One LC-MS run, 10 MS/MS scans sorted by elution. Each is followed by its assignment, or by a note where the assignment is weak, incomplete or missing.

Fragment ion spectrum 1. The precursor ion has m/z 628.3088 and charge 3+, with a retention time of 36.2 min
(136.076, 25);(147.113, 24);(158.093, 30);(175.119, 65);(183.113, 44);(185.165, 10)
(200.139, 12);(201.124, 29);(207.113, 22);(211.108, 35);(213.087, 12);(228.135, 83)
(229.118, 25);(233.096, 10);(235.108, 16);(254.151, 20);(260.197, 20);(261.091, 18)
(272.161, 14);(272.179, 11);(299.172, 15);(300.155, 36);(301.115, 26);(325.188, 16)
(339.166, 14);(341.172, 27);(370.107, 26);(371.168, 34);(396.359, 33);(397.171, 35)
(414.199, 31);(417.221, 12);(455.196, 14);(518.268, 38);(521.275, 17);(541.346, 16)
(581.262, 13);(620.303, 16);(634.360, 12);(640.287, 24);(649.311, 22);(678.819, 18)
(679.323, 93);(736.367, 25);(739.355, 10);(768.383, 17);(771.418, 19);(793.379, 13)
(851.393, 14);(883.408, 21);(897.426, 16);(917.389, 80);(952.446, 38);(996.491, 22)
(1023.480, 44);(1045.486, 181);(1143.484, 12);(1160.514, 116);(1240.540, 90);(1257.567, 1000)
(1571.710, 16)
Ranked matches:
- LNADIVPDKN[-17.0265]GNMTQNR [speculative]
- LNADIVPDKNGN[-17.0265]MTQNR [speculative]
Positional isomers that this scan does not fully resolve.
Labelled peaks, taking the likeliest candidate: 158.093 y1-NH3, 175.119 y1, 200.139 a2, 201.124 int. DI-CO, 211.108 b2-NH3, 213.087 int. PD, 228.135 b2, 229.118 int. DI, 233.096 int. MT, 299.172 b3, 300.155 int. ADI, 301.115 int. NAD, 397.171 b4-NH3, 414.199 b4, 417.221 y3, 518.268 y4, 649.311 y5, 678.819 y12++, 917.389 y8, 1045.486 y9, 1143.484 y10-NH3, 1160.514 y10, 1240.540 y11-NH3, 1257.567 y11

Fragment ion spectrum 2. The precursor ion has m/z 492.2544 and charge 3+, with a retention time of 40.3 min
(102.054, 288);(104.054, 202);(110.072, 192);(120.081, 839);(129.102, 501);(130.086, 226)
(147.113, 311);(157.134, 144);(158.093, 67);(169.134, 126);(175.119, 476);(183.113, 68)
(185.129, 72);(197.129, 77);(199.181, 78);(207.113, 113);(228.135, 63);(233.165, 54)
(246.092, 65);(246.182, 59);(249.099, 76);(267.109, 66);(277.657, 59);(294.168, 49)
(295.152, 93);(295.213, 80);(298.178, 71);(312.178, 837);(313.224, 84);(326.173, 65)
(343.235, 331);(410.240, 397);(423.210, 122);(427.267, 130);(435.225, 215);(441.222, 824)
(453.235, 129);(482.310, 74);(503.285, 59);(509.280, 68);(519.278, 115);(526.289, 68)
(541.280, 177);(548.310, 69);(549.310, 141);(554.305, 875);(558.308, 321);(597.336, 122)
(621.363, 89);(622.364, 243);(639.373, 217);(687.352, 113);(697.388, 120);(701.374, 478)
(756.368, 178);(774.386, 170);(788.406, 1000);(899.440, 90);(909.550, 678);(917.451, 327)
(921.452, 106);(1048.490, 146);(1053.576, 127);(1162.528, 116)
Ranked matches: unknown

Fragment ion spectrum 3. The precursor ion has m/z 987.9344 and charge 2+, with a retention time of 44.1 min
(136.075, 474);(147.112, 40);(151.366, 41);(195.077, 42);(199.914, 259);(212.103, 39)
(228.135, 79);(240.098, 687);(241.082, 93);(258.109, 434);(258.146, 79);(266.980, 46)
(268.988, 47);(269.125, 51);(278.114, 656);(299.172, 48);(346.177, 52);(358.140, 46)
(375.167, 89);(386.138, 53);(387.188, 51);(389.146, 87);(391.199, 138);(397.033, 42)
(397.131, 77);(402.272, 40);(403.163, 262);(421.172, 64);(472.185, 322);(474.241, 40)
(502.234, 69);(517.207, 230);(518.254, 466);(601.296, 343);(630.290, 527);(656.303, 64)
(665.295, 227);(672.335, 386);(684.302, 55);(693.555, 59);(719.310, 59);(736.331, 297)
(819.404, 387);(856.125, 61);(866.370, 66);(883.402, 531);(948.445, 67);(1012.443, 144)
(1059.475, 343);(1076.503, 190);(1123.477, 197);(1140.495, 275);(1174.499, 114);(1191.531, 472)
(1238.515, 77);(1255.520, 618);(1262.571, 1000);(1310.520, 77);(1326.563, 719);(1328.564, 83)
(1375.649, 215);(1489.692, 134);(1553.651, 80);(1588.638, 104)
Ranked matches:
- EQYNLAN[+0.9840]QEFAM[+15.9949]NQEK at M+1 [good]
Modified residues: deamidation on N7 and oxidation on M12
Labelled peaks: 136.075 Y immonium, 147.112 y1, 228.135 int. NL, 240.098 b2-H2O, 241.082 b2-NH3, 258.109 b2, 258.146 y2-H2O, 278.114 int. YN, 299.172 int. NLA, 387.188 y3-NH3, 391.199 int. YNL, 403.163 b3-H2O, 421.172 b3, 517.207 b4-H2O, 518.254 y4, 601.296 y5-CH4SO, 630.290 b5-H2O, 665.295 y5, 672.335 y6-CH4SO, 719.310 y6-NH3, 736.331 y6, 819.404 y7-CH4SO, 866.370 y7-NH3, 883.402 y7, 948.445 y8-CH4SO, 1012.443 y8, 1076.503 y9-CH4SO, 1123.477 y9-NH3, 1140.495 y9, 1191.531 y10-CH4SO, 1238.515 b10, 1255.520 y10, 1262.571 y11-CH4SO, 1326.563 y11, 1375.649 y12-CH4SO, 1489.692 y13-CH4SO

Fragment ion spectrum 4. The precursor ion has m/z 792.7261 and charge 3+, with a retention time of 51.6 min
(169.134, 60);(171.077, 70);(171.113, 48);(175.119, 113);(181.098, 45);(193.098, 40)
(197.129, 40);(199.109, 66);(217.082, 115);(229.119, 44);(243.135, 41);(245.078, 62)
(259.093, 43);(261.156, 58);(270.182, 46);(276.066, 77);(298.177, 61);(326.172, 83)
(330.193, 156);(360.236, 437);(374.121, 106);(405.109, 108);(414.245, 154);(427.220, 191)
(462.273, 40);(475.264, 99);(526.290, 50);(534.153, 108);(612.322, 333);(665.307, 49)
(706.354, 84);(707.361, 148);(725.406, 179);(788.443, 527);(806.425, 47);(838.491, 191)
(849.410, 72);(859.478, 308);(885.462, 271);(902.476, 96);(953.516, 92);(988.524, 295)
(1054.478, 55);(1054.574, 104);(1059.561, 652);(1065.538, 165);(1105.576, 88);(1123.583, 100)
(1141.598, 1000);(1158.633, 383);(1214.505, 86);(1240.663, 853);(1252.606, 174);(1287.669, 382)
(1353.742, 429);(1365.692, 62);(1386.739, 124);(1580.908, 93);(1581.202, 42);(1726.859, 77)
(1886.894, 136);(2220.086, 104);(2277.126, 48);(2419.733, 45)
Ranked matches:
- GVLGYC[+57.0215]DEEIVSTDIIHDK[+57.0215]R [fair]
Labelled peaks: 171.113 int. LG, 175.119 y1, 217.082 int. TD, 229.119 int. DI, 243.135 int. EI, 245.078 int. DE, 259.093 int. EE, 270.182 b3, 276.066 int. C[+57.0215]D, 360.236 y2, 374.121 int. DEE, 405.109 int. C[+57.0215]DE, 475.264 y3, 534.153 int. C[+57.0215]DEE, 612.322 y4, 725.406 y5, 806.425 y13++, 838.491 y6, 953.516 y7, 1054.574 y8, 1123.583 y9-H2O, 1141.598 y9, 1240.663 y10, 1353.742 y11, 1726.859 y14, 1886.894 y15

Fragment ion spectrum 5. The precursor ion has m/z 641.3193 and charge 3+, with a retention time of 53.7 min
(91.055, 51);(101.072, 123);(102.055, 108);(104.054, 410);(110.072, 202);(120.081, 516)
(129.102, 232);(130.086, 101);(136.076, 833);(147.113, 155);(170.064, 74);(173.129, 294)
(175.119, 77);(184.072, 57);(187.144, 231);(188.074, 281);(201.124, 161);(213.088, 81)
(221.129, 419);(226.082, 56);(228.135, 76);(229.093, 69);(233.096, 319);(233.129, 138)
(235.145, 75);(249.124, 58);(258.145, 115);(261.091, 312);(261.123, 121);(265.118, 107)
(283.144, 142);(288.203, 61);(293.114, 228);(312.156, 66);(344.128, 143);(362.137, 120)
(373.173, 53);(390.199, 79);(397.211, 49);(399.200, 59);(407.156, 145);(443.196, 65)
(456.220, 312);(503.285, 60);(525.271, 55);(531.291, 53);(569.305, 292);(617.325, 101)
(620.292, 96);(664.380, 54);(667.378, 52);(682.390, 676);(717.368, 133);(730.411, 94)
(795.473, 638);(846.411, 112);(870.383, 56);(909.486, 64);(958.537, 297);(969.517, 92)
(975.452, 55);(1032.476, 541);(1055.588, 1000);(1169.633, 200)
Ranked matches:
- METVYENPYILIH[+57.0215]DK [fair]
Labelled peaks: 102.055 E immonium, 104.054 M immonium, 110.072 H immonium, 129.102 y1-H2O, 130.086 y1-NH3, 136.076 Y immonium, 147.113 y1, 173.129 int. TV-CO, 201.124 int. TV, 233.096 a2, 233.129 int. PY-CO, 261.091 b2, 261.123 int. PY, 265.118 int. YE-CO, 293.114 int. YE, 344.128 b3-H2O, 362.137 b3, 407.156 int. YEN, 443.196 b4-H2O, 456.220 y3, 569.305 y4, 664.380 y5-H2O, 682.390 y5, 795.473 y6, 958.537 y7, 1055.588 y8, 1169.633 y9

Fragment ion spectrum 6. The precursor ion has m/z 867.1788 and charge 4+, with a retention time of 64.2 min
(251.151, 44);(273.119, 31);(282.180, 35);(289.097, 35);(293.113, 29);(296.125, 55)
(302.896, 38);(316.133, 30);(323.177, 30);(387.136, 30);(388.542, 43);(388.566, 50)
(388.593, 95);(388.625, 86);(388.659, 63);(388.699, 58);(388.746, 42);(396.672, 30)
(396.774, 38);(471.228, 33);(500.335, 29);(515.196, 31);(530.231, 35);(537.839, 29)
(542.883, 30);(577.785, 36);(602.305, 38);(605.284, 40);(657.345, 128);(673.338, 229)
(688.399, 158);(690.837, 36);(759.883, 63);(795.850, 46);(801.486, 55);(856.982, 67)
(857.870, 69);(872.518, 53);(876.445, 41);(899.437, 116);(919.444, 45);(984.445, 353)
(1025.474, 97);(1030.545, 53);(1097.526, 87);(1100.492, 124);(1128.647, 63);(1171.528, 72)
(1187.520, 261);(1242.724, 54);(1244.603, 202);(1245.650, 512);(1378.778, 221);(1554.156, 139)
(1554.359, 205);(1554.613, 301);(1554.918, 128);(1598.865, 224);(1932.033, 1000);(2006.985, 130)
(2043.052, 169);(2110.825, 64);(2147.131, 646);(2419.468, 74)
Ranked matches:
- IPAM[+15.9949]PFPEC[+57.0215]GAMSQGYIGYHLQQAIGNELKK at M+1 [fair]
- IPAMPFPEC[+57.0215]GAM[+15.9949]SQGYIGYHLQQAIGNELKK at M+1 [speculative]
Positional isomers that this scan does not fully resolve.
Labelled peaks, taking the likeliest candidate: 251.151 int. HL, 273.119 int. SQG, 282.180 b3, 289.097 int. C[+57.0215]GA, 316.133 int. PAM[+15.9949], 387.136 int. PEC[+57.0215], 673.338 b6, 688.399 y6, 801.486 y7, 872.518 y8, 899.437 b8, 1030.545 y18++, 1128.647 y10, 1187.520 b11, 1378.778 y12, 1598.865 y14, 1932.033 y17, 2043.052 y18-NH3, 2147.131 y19

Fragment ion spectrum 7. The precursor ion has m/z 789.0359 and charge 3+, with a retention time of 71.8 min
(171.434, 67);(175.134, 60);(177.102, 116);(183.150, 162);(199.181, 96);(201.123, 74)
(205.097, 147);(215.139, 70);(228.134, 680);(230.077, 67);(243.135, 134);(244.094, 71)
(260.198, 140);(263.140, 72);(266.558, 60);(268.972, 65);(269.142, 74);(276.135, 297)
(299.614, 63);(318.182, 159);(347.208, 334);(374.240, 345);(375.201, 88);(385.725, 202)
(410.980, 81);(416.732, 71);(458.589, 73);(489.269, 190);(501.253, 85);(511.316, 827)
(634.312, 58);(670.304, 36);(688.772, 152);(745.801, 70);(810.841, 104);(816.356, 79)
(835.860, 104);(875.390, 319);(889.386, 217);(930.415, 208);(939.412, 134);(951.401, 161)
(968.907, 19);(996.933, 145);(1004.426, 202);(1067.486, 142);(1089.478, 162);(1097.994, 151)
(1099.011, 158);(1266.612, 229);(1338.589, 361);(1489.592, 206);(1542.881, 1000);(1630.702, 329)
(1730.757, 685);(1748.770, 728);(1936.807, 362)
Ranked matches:
- VAGFIEPITEQDYEFVDNIK with a calcium ion in place of two protons (+37.947 Da); the site is not settled [good]
Labelled peaks: 228.134 b3, 260.198 y2, 276.135 int. AGF, 318.182 int. GFI, 347.208 a4, 374.240 y3, 375.201 b4, 489.269 y4, 930.415 y15-H2O++, 939.412 y15++, 1089.478 y18-NH3++, 1097.994 y18++, 1338.589 b12, 1630.702 b14, 1730.757 y14-H2O, 1748.770 y14

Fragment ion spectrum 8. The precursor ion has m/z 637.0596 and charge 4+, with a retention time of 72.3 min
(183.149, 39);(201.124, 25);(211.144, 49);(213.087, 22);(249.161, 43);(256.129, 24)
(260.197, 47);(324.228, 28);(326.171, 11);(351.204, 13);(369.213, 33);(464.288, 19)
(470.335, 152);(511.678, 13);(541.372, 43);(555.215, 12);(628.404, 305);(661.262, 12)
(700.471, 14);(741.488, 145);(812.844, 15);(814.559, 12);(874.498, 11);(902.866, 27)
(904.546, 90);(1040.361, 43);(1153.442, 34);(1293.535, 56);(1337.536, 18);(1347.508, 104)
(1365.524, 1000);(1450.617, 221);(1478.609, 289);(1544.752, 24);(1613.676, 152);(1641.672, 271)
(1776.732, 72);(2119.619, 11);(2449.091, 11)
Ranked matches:
- AGGNEQSQETIPDLYYISAPILK + a calcium ion in place of two protons (+37.947 Da) (site open) [tentative]
Labelled peaks: 183.149 int. IP-CO, 201.124 int. IS, 211.144 int. IP, 213.087 int. PD, 256.129 int. SAP, 260.197 y2, 324.228 int. PIL, 326.171 int. IPD, 369.213 int. ISAP, 470.335 y4, 541.372 y5, 628.404 y6, 741.488 y7, 904.546 y8, 1040.361 b10, 1153.442 b11, 1337.536 a13, 1347.508 b13-H2O, 1365.524 b13, 1450.617 a14, 1478.609 b14, 1613.676 a15, 1641.672 b15

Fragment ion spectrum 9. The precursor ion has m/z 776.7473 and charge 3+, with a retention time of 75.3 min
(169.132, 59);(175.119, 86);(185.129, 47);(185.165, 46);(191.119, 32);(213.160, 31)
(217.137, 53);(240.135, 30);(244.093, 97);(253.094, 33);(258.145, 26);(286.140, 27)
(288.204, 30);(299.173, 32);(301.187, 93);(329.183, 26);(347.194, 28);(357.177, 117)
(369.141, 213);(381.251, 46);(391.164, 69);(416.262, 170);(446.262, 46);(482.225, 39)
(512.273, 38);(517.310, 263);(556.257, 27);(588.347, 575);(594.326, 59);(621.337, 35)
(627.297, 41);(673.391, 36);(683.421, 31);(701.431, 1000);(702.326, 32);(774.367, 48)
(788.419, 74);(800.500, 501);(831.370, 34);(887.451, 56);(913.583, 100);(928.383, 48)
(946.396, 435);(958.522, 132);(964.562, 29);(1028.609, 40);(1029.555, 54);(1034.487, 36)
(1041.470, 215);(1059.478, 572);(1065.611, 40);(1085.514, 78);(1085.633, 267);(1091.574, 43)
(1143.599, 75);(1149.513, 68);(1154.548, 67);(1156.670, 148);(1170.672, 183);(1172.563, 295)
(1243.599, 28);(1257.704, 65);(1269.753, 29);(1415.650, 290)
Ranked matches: no reliable match

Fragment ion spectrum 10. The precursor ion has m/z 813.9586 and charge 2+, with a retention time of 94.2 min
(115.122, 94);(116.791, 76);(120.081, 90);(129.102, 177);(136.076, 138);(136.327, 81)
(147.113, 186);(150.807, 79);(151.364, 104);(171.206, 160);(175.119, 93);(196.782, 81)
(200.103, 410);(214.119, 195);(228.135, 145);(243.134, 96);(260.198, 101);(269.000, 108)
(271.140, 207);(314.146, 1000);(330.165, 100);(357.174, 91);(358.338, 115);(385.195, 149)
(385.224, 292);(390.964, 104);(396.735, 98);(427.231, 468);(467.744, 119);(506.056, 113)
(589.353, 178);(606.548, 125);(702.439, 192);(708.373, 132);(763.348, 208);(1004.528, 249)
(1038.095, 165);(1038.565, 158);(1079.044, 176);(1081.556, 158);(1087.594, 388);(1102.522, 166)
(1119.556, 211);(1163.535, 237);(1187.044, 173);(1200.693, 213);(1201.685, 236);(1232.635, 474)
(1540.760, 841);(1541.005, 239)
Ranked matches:
- [+43.0058]-GVNLLEQQISEIIK [good]
Modified residues: carbamylation on the N-terminus
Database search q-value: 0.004
Labelled peaks: 129.102 y1-H2O, 147.113 y1, 200.103 b2, 260.198 y2, 314.146 b3, 330.165 int. ISE, 427.231 b4, 589.353 y5, 702.439 y6, 1038.565 b9, 1087.594 y9, 1200.693 y10

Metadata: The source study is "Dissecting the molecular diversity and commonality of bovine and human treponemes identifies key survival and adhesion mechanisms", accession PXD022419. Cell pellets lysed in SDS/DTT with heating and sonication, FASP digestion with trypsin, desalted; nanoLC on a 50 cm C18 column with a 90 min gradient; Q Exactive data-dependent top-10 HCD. Experimental condition: organism: Treponema phagedenis; material: cell pellet. Proteins were digested with trypsin. Acquisition was done on Q Exactive.